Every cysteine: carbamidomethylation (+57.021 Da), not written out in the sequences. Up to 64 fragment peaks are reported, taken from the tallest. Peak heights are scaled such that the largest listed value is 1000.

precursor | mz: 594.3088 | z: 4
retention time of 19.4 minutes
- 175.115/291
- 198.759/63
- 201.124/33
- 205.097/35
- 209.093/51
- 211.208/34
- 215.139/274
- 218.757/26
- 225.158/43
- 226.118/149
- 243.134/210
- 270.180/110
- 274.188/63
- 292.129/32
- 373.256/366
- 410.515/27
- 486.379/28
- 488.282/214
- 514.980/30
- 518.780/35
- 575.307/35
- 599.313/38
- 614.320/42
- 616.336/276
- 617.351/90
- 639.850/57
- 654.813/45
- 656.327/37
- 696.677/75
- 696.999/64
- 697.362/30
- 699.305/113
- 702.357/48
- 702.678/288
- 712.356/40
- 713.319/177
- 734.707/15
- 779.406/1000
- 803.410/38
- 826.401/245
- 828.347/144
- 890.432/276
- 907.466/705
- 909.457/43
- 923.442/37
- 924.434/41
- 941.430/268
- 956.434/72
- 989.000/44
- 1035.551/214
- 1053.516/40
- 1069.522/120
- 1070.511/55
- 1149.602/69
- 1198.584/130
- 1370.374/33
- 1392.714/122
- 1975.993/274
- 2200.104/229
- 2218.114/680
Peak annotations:
175.115: y(1)
274.188: y(2)
373.256: y(3)
488.282: y(4)
616.336: y(5)
779.406: y(6)
907.466: y(7)
1035.551: y(8)
1149.602: y(9)
575.307: y(9)^2
1392.714: y(11)
1975.993: y(16)
702.357: y(17)^3
2218.114: y(18)
270.180: b(3)
614.320: b(6)
2200.104: b(19)
599.313: y(5)-NH3
890.432: y(7)-NH3
215.139: internal IE-CO
243.134: internal IE
292.129: internal QY
Sequence: GVIETNRPDDKNKQYQDVVR
Estimated probability: 99%
Alternative assignments: nothing close
Modifications: none
Monoisotopic mass: 2373.2037 Da
Explained intensity: 66%
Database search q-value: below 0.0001
Protein: PCI domain-containing protein (SMACR_06143, A0A8S8ZEF2)
Residues the ladder does not order: G1-V2, T5-N6, R7-D9, D10-K11

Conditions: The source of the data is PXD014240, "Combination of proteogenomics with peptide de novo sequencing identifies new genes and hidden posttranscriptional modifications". The analysed material came from Sordaria macrospora. Recorded for this sample: strain: R19027 (wild type); genotype: wild type; genome: PRJNA391581; material: mycelium; time: 7 days; medium: BMM liquid medium; method: trypsin digestion, pH 8. Digest: trypsin.